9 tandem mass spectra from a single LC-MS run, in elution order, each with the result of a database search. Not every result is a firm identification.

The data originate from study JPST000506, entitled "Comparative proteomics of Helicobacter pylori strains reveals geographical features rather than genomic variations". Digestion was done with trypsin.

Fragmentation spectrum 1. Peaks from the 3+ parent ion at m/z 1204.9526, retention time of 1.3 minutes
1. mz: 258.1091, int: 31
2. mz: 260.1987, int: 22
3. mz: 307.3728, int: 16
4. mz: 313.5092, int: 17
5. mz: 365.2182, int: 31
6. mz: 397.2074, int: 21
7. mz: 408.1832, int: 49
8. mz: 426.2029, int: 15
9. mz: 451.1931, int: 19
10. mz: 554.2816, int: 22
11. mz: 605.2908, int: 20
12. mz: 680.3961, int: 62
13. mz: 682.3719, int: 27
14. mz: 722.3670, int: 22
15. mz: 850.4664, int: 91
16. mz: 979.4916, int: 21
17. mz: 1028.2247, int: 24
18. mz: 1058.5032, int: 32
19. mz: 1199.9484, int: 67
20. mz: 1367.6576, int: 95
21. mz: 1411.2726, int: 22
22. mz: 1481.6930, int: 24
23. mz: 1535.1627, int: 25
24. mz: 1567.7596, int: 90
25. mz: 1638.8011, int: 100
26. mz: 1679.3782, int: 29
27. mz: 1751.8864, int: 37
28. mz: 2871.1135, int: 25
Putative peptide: QEPAPVVEEKPAVESGTIIASIYFDFDKYEIK
Probability: 90%
Modified residues: none
Formula: C167H254N36O53
Explained intensity: 58%
Measured neutral mass: 3611.836 Da
Identified fragments: y2 (260.20), y5 (680.40), y10 (1367.66), y12 (1567.76), y13 (1638.80), y14 (1751.89), b2 (258.11), b4 (426.20), b9 (979.49), b10++ (554.28), b4-H2O (408.18), b6-NH3 (605.29), PAPV internal (365.22), PAVE internal (397.21)

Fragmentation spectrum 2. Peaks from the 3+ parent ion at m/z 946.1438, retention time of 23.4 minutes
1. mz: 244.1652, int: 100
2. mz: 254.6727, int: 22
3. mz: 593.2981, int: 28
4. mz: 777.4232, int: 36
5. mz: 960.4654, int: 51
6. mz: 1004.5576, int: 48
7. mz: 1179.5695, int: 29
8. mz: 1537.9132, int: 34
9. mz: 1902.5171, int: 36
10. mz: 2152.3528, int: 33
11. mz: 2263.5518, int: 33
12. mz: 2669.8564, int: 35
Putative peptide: GGHIDLAILGGMEVSQNGDLANWMIPK
Probability: 60%
Competing matches: anything else (40%)
Measured neutral mass: 2835.410 Da
Identified fragments: y2 (244.17), b6 (593.30), b8 (777.42), b11 (1004.56)

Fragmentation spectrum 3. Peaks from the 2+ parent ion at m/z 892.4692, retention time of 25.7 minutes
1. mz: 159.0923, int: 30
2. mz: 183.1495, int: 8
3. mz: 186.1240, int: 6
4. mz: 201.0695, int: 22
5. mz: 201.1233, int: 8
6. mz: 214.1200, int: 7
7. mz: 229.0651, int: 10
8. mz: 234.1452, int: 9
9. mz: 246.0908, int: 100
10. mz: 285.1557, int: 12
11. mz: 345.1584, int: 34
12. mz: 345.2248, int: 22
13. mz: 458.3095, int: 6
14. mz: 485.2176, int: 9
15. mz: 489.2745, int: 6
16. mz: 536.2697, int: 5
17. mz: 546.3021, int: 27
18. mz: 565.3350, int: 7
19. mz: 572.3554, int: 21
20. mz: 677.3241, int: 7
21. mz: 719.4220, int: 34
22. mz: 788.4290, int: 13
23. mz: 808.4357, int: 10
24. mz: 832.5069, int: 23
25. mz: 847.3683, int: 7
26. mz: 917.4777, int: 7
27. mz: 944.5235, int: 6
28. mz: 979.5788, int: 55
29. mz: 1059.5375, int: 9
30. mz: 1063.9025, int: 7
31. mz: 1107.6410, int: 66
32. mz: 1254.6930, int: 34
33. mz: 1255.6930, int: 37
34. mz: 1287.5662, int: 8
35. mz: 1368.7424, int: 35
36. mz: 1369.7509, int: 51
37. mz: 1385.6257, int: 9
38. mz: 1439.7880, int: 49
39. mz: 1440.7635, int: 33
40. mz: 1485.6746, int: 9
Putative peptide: MNVANFQFLFNLGLR
Probability: 98%
Modified residues: none
Formula: C83H126N22O20S
Explained intensity: 70%
Measured neutral mass: 1782.924 Da
Identified fragments: y3 (345.22), y4 (458.31), y5 (572.36), y6 (719.42), y7 (832.51), y8 (979.58), y9 (1107.64), y10 (1254.69), y11 (1368.74), y12 (1439.79), b2 (246.09), b3 (345.16), b2-NH3 (229.07), NV-CO internal (186.12), NV internal (214.12), NVA internal (285.16), y10 M+1 (1255.69), y11 M+1 (1369.75)

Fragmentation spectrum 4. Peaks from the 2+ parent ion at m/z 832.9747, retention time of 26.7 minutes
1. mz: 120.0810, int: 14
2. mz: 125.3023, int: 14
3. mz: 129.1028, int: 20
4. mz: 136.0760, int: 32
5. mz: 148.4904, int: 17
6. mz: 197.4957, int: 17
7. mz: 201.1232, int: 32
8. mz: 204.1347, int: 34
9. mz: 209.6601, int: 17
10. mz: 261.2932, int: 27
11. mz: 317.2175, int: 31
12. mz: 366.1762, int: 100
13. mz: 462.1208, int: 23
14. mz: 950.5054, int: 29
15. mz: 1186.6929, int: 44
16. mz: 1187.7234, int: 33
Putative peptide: LDHLMNLIGELVLGK
Probability: 90%
Modified residues: none
Formula: C75H129N19O21S
Explained intensity: 60%
Measured neutral mass: 1663.935 Da
Identified fragments: y2 (204.13), y3 (317.22), y11 (1186.69), b3 (366.18), b8 (950.51), y1-H2O (129.10), a2 (201.12)

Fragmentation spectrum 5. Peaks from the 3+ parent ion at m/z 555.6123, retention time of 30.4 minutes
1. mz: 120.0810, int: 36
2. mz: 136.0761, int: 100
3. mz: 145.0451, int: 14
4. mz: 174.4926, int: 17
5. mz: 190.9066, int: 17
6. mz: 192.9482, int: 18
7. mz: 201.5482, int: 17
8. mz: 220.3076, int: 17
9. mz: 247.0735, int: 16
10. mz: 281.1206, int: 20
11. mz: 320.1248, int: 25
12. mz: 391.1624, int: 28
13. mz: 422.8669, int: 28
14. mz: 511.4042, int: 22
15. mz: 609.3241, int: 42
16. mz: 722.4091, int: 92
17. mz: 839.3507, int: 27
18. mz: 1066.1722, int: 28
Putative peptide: FGDAFEYLIGEYLK
Probability: 90%
Modified residues: none
Formula: C81H113N15O23
Explained intensity: 57%
Measured neutral mass: 1663.815 Da
Identified fragments: y5 (609.32), y6 (722.41), b3 (320.12), b4 (391.16), imm. F (120.08), imm. Y (136.08)

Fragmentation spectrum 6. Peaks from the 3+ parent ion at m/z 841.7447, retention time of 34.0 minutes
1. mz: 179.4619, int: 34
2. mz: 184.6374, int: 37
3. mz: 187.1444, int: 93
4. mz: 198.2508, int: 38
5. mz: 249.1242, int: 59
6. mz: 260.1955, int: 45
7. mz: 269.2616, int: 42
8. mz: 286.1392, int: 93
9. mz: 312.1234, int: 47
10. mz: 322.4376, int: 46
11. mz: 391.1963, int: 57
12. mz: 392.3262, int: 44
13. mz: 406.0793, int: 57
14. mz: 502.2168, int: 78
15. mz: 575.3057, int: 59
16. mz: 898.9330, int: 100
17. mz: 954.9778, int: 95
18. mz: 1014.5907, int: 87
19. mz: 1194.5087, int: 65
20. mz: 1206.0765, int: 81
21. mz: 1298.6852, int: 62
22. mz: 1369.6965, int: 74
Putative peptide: LGDTDLIAEVEHDYTIYGEELK
Probability: 60%
Competing matches: anything else (40%)
Measured neutral mass: 2522.212 Da
Identified fragments: y2 (260.20), y5 (575.31), y16++ (954.98), b3 (286.14), b5 (502.22)

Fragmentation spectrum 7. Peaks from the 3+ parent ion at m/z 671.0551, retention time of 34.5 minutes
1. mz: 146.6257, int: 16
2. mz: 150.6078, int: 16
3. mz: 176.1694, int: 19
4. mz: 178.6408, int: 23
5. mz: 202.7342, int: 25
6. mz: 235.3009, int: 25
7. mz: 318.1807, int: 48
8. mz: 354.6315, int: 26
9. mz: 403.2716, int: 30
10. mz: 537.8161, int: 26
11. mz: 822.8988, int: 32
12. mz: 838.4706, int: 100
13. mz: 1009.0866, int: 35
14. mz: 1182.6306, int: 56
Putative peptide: LGFILATLGSSIGLGHIWR
Probability: 60%
Competing matches: anything else (40%)
Measured neutral mass: 2010.143 Da
Identified fragments: y7 (838.47), y11 (1182.63), b3 (318.18)

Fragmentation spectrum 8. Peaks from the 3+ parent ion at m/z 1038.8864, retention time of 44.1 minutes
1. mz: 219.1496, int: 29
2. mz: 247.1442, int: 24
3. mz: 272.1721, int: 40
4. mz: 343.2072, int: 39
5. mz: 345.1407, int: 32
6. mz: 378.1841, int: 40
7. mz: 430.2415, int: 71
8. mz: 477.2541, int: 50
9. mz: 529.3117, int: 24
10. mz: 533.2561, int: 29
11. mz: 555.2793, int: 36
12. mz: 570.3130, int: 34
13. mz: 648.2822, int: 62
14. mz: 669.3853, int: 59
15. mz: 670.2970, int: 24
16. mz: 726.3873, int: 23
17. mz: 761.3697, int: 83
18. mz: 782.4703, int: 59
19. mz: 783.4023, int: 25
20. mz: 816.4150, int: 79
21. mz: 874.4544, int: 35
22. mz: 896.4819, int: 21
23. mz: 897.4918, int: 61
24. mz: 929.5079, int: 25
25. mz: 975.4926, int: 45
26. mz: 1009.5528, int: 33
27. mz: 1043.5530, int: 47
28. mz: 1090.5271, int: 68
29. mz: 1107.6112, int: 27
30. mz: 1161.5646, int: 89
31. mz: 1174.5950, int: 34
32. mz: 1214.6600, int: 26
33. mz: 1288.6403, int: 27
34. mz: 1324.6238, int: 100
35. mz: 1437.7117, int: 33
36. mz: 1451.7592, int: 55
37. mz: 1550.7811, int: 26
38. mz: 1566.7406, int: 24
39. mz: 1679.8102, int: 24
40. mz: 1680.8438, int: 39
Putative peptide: VLLEDVIDPITNEILLYADTLIDEEGAK
Probability: 99%
Modified residues: none
Formula: C140H228N30O49
Explained intensity: 53%
Measured neutral mass: 3113.637 Da
Identified fragments: y5 (533.26), y6 (648.28), y7 (761.37), y8 (874.45), y9 (975.49), y10 (1090.53), y11 (1161.56), y12 (1324.62), y13 (1437.71), y14 (1550.78), b5 (570.31), b6 (669.39), b7 (782.47), b8 (897.49), b13 (1451.76), TNE internal (345.14), PITNE internal (555.28)

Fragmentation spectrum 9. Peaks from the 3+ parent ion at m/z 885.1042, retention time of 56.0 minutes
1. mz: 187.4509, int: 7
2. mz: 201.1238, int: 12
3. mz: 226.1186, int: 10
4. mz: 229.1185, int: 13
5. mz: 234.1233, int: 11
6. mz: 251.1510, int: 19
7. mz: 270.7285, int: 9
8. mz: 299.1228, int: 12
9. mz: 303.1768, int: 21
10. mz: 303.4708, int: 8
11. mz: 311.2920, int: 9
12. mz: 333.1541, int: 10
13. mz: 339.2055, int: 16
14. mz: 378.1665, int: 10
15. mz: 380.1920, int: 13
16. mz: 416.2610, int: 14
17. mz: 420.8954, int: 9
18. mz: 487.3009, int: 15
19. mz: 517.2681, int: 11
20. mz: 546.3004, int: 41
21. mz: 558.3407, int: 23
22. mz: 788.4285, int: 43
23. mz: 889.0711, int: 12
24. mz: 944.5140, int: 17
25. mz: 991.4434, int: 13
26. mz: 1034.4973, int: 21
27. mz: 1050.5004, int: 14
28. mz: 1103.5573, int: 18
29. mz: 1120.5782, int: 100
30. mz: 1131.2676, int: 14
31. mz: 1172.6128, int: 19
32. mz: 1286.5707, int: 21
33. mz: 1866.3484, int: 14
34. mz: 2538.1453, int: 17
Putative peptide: DFVELETLSAYYSYKELDALQR
Probability: 60%
Competing matches: anything else (40%)
Measured neutral mass: 2652.291 Da
Identified fragments: y2 (303.18), y3 (416.26), y4 (487.30), b9 (1034.50)